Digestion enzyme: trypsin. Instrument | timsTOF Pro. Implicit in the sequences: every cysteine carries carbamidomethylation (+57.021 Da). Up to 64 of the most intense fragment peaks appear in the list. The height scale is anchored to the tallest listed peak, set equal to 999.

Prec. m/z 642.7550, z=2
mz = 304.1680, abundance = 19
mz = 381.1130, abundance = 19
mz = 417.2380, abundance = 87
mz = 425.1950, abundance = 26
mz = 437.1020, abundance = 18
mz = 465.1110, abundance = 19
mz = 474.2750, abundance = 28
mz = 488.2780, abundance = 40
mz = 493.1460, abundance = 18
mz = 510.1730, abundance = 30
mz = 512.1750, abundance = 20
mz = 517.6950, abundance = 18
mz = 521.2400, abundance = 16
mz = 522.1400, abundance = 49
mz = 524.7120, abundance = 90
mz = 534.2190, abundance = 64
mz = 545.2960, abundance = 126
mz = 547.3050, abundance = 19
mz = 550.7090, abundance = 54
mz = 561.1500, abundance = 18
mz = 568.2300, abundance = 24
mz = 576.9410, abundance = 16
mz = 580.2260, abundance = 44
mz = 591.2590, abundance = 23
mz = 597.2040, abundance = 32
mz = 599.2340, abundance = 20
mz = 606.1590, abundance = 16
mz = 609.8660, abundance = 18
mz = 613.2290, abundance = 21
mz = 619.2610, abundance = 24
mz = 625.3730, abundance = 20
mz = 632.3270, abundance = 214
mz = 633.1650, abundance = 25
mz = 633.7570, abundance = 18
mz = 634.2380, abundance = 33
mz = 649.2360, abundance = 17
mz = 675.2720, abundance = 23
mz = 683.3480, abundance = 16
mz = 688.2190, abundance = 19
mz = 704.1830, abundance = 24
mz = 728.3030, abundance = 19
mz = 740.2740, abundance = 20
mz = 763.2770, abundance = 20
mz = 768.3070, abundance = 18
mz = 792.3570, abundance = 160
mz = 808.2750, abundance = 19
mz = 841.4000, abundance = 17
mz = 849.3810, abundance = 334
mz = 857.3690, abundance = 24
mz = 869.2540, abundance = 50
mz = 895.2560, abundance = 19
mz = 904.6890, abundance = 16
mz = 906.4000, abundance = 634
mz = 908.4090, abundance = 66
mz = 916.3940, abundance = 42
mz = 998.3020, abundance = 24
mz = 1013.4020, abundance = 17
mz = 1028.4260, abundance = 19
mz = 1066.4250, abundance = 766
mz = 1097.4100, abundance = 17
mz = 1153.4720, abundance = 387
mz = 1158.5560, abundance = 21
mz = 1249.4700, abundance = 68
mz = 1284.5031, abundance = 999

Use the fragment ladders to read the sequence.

The precursor has m/z 642.7550 and charge 2+, which gives a neutral mass of 1283.495 Da.

From the C-terminus, the y series, with water plus one proton (19.018) as its origin:
y? 417.2380: +398.2202 = an unread stretch
y? 488.2780: +71.0400 = A
y? 545.2960: +57.0180 = G
y? 632.3270: +87.0310 = S
y? 792.3570: +160.0300 = C(+57.02)
y? 849.3810: +57.0240 = G
y? 906.4000: +57.0190 = G
y? 1066.4250: +160.0250 = C(+57.02)
y? 1153.4720: +87.0470 = S
Subtracting the last y ion from MH+: 131.03 = M

So far the sequence reads MSCGGCSGA[gap 398.2202], with masses in place of the unread parts.

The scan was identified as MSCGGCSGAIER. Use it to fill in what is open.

398.2202 Da is IER, whose residues add up to 398.228.
The peptide's calculated mass is 1283.506 Da.

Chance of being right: 99%
Peaks accounted for: {"y3+ +IER": 417.2380, "y4+ +A": 488.2780, "y5+ +G": 545.2960, "y6+ +S": 632.3270, "y7+ +C": 792.3570, "y8+ +G": 849.3810, "y8++": 425.1950, "y9+ +G": 906.4000, "y10+ +C": 1066.4250, "y11+ +S": 1153.4720, "b5+": 493.1460, "y10-H2O++": 524.7120, "y11-H2O++": 568.2300, "parent-H2O++": 633.7570, "parent-NH3++": 634.2380, "parent+": 1284.5031}